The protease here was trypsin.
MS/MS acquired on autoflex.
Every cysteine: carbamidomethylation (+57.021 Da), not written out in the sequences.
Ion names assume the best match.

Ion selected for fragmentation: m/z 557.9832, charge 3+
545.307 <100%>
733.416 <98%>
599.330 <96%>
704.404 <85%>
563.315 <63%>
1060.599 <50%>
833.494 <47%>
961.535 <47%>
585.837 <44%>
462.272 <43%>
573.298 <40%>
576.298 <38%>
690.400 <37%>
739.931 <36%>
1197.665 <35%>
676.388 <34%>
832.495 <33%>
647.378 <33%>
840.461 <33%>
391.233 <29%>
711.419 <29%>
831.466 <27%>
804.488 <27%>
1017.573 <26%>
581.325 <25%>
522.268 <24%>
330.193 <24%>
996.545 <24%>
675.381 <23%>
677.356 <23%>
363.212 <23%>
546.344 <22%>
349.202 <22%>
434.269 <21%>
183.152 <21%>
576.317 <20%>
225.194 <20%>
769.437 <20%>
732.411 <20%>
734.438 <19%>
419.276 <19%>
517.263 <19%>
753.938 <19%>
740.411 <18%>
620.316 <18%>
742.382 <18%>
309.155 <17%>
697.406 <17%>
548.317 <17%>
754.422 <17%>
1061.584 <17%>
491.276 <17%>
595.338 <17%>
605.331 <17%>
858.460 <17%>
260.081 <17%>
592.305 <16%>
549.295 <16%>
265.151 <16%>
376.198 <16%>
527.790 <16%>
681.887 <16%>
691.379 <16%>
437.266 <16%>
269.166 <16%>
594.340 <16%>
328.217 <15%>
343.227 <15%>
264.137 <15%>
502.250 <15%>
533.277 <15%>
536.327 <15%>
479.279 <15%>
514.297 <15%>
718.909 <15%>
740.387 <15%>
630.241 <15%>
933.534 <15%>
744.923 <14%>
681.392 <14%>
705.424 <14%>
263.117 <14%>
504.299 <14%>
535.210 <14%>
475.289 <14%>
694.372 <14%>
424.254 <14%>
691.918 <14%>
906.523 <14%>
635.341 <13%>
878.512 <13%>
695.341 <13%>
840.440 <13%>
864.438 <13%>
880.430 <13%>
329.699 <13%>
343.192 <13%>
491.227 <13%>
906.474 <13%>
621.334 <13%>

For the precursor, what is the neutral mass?
1670.928 Da, found by subtracting 1.00728 from the m/z and multiplying the difference by 3.

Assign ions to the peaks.
265.151 y2
329.699 b6-H2O 2+
330.193 b6-NH3 2+
391.233 b3
462.272 b4
475.289 y4
545.307 b5-H2O
563.315 b5
599.330 b11 2+
681.887 y13-H2O 2+
704.404 b13 2+
705.424 a7
711.419 y6
733.416 b7
744.923 b14-H2O 2+
753.938 b14 2+
832.495 b8
840.461 y7
933.534 a9
961.535 b9
996.545 y9
1060.599 b10
1197.665 b11

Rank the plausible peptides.
KYVATLGVEVHPLVF (very high, 99%)

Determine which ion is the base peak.
m/z 545.307 represents b5-H2O, namely the first 5 residues (KYVAT), charge 1+ after loss of water.

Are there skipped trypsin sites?
1, namely after K1.